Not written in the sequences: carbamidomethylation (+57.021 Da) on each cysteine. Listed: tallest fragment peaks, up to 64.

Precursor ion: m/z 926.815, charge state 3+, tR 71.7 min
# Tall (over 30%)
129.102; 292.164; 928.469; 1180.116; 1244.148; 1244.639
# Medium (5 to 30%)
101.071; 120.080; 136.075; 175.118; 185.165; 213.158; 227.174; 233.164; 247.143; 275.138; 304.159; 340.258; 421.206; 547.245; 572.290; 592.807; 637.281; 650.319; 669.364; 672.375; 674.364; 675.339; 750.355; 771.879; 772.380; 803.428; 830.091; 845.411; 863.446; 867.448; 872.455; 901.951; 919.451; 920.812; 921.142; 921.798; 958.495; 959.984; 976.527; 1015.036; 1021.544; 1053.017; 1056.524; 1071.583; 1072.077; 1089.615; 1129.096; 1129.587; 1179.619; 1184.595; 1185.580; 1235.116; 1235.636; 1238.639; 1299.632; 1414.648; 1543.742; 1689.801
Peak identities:
| m/z | ion |
|---|---|
| 120.080 | immonium F |
| 136.075 | immonium Y |
| 175.118 | y1 |
| 227.174 | internal LL |
| 275.138 | b2-NH3 |
| 292.164 | b2 |
| 304.159 | y2 |
| 340.258 | internal LLI |
| 421.206 | b3 |
| 547.245 | y4 |
| 592.807 | y9^2 |
| 637.281 | b5 |
| 650.319 | y10^2 |
| 675.339 | y5 |
| 750.355 | b6 |
| 771.879 | y12^2 |
| 772.380 | y12^2+i |
| 803.428 | y6 |
| 845.411 | y13^2 |
| 863.446 | b7 |
| 872.455 | y21^3 |
| 901.951 | y14^2 |
| 920.812 | precursor-H2O^3 |
| 921.142 | precursor-NH3^3 |
| 958.495 | y15^2 |
| 976.527 | b8 |
| 1015.036 | y16^2 |
| 1021.544 | y8 |
| 1071.583 | y17^2 |
| 1072.077 | y17^2+i |
| 1089.615 | b9 |
| 1129.096 | y18^2 |
| 1179.619 | y19^2 |
| 1180.116 | y19^2+i |
| 1184.595 | y9 |
| 1235.116 | y20-H2O^2 |
| 1235.636 | y20-NH3^2 |
| 1244.148 | y20^2 |
| 1244.639 | y20^2+i |
| 1299.632 | y10 |
| 1414.648 | y11 |
| 1689.801 | y13 |
Best hit: YKETDLLILFKDDYFAKKNEER, probability 99%
Elemental formula: C128H196N30O39
Calculated monoisotopic mass: 2777.4276 Da
Backbone bonds with an ion: 19 of 21
From protein: Lupus La protein (SSB, P05455)
Species: Homo sapiens
Residues the ladder does not order: F15-A16, N19-E20

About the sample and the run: The sample under study is from Homo sapiens. Sample details: extract: whole proteome; method: triplex SILAC (light/medium/heavy), basic reversed-phase fractionation, Q Exactive; silac mix: light lenalidomide 1 uM, medium lenalidomide 10 uM, heavy DMSO; fraction: 21. The sample was digested using trypsin. Note that fragmentation was by HCD.